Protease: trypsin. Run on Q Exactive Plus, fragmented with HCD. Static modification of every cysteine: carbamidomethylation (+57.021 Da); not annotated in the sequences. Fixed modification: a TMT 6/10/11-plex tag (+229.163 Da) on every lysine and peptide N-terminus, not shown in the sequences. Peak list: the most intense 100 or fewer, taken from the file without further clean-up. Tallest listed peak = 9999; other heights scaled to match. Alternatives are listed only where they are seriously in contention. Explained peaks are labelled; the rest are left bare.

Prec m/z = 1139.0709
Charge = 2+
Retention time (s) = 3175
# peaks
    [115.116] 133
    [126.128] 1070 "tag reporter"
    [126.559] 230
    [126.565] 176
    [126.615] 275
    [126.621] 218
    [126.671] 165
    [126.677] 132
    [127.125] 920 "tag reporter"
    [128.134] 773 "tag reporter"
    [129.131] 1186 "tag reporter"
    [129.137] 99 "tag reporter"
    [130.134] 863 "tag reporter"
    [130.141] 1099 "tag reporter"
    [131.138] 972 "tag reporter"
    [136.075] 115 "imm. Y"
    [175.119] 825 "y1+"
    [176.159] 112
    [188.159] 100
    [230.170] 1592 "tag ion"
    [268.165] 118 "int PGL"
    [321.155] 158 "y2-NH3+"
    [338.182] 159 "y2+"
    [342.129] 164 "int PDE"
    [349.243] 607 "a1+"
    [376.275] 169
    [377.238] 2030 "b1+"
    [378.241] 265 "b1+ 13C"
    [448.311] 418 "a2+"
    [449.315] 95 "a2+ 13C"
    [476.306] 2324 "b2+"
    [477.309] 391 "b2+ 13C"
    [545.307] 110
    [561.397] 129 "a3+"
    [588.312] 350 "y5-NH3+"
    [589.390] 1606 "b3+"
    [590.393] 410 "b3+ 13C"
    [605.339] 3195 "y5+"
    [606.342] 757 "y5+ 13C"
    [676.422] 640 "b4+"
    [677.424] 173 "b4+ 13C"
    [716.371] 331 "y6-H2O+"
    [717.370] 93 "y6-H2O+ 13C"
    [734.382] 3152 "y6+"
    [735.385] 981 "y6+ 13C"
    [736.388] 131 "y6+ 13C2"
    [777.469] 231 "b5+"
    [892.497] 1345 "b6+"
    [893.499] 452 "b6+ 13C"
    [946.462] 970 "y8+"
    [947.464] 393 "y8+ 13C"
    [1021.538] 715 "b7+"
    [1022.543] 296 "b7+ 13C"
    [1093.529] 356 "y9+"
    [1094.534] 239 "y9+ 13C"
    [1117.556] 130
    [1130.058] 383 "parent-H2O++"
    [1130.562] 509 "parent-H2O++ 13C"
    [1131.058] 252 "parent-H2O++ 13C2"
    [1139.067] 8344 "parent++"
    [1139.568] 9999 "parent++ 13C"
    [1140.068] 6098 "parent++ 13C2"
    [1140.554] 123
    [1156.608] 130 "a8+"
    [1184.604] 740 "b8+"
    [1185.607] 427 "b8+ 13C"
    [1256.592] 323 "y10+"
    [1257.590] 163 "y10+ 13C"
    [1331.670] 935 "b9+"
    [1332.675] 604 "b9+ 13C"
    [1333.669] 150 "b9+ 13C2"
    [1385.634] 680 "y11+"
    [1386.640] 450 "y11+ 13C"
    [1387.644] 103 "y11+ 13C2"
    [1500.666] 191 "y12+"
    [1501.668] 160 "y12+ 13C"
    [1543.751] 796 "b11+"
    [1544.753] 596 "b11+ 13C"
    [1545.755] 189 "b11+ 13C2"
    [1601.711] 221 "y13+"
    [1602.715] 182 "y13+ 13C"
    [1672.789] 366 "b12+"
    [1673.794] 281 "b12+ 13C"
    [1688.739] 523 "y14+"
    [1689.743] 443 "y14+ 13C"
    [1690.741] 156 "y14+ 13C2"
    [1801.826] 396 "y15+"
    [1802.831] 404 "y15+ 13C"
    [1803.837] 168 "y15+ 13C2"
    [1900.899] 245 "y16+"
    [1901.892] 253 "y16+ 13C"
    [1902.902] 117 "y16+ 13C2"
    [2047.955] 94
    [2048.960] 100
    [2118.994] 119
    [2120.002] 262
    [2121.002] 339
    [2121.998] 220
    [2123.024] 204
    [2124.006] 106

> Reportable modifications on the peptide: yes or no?
Nope.

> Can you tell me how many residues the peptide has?
Residues: 17.

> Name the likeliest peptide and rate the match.
- FVLSTDEYFPDEPGLYR | secure

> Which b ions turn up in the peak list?
b1, b2, b3, b4, b5, b6, b7, b8, b9, b11 and b12.

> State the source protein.
Alpha-2-macroglobulin family protein (E8L03_03960, A0ABX6NE97), residues 466 to 482; number of other genes with the same peptide: 1.

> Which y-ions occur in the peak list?
y1, y2, y5, y6, y8, y9, y10, y11, y12, y13, y14, y15 and y16.